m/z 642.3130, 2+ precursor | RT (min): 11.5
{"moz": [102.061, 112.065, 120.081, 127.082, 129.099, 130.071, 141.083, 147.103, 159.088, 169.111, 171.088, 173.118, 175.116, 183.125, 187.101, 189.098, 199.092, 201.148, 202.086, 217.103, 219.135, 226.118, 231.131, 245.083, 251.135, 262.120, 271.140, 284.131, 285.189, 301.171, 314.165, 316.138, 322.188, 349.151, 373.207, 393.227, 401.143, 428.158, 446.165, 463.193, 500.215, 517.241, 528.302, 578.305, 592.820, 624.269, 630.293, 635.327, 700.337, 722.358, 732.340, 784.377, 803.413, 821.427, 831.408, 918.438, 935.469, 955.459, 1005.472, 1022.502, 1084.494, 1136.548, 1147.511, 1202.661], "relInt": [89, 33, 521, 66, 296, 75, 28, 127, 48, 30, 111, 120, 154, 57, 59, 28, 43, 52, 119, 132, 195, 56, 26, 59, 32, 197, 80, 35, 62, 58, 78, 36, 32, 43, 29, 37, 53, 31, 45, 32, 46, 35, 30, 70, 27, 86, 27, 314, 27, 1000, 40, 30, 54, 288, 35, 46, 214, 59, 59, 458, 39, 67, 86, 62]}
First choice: FNSNVSGGQAFR
P(correct): 0.99
Other candidates: none close
Modified residues: none | Molecular formula: C55H82N18O18 | Monoisotopic mass: 1282.6054 Da | Cleavages seen: 9 of 11 | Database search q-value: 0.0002 | Cleavage: one end was not made by the enzyme
Annotated peaks: 722.358 = y7, 120.081 = immonium F, 1022.502 = y10, 635.327 = y6, 821.427 = y8, 935.469 = y9, 262.120 = b2, 578.305 = y5, 1136.548 = y11, 1005.472 = y10-NH3, 803.413 = y8-H2O, 918.438 = y9-NH3, 446.165 = b4-NH3, 349.151 = b3, 393.227 = y3, 322.188 = y2, 463.193 = b4

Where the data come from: Protein digestion was performed with trypsin.